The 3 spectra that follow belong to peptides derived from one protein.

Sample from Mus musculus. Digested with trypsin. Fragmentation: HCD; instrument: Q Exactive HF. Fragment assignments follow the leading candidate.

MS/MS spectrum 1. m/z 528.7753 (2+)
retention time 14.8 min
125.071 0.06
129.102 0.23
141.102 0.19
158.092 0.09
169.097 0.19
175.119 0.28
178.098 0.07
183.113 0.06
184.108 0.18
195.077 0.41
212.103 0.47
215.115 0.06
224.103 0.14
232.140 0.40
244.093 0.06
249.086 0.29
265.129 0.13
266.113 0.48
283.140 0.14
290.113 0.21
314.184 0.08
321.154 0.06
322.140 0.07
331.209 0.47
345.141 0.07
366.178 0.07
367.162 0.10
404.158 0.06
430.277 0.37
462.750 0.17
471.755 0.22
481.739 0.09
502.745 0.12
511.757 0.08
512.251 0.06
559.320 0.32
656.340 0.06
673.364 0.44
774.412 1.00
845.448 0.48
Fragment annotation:
m/z 175.119: y1 +R
m/z 232.140: y2 +G
m/z 331.209: y3 +V
m/z 430.277: y4 +V
m/z 559.320: y5 +E
m/z 673.364: y6 +N
m/z 774.412: y7 +T
m/z 845.448: y8 +A
m/z 471.755: y9++ +P
m/z 212.103: b2 +NP
m/z 283.140: b3 +A
m/z 158.092: y1-NH3
m/z 215.115: y2-NH3
m/z 314.184: y3-NH3
m/z 656.340: y6-NH3
m/z 462.750: y9-H2O++
m/z 195.077: b2-NH3
m/z 265.129: b3-H2O
m/z 266.113: b3-NH3
m/z 366.178: b4-H2O
m/z 367.162: b4-NH3
m/z 184.108: a2
m/z 141.102: int PA-CO
m/z 169.097: int PA
m/z 244.093: int NE
m/z 345.141: int TNE
Ranked matches:
1. NPATNEVVGR [0.99]

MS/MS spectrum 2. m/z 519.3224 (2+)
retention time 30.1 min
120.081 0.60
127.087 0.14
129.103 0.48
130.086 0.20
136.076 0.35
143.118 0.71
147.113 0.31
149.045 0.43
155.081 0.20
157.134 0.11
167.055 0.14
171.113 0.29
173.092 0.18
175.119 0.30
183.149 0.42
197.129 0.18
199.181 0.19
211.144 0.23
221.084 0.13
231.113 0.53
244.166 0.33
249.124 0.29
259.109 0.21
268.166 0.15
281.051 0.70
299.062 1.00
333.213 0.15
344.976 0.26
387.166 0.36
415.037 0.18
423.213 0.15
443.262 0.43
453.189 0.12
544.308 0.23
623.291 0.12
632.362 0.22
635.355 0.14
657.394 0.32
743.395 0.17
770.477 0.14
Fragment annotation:
m/z 147.113: y1 +K
m/z 443.262: y4 +PQA
m/z 544.308: y5 +T
m/z 657.394: y6 +I
m/z 770.477: y7 +L
m/z 171.113: b2 +LG
m/z 268.166: b3 +P
m/z 129.103: y1-H2O
m/z 130.086: y1-NH3
m/z 143.118: a2
Ranked matches:
1. LGPLITPQAK [0.99]

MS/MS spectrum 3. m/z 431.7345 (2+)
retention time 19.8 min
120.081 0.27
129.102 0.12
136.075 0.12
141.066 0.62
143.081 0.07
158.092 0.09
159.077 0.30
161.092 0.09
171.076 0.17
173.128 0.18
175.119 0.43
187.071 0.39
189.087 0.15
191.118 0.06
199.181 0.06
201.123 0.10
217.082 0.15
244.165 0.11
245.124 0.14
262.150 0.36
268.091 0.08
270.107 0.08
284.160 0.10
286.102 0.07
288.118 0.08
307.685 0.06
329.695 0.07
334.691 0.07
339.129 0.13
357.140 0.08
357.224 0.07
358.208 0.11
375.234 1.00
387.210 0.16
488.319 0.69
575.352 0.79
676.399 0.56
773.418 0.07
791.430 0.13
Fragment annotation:
m/z 175.119: y1 +R
m/z 262.150: y2 +S
m/z 375.234: y3 +L
m/z 488.319: y4 +I
m/z 575.352: y5 +S
m/z 676.399: y6 +T
m/z 791.430: y7 +D
m/z 187.071: b2 +AD
m/z 288.118: b3 +T
m/z 158.092: y1-NH3
m/z 245.124: y2-NH3
m/z 357.224: y3-H2O
m/z 358.208: y3-NH3
m/z 329.695: y6-H2O++
m/z 773.418: y7-H2O
m/z 387.210: y7-H2O++
m/z 270.107: b3-H2O
m/z 357.140: b4-H2O
m/z 159.077: a2
m/z 161.092: int TS-CO
m/z 171.076: int TS-H2O
m/z 173.128: int SI-CO
m/z 189.087: int TS
m/z 201.123: int SI
m/z 217.082: int DT
Ranked matches:
1. ADTSILSR [0.99]

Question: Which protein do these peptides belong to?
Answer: Methylmalonate-semialdehyde/malonate-semialdehyde dehydrogenase [acylating], mitochondrial (Aldh6a1, Q9EQ20).

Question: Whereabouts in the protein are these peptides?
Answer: NPATNEVVGR (61-70), ADTSILSR (94-101), LGPLITPQAK (355-364).

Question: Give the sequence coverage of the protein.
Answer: They account for 28 of the protein's 535 residues (5%).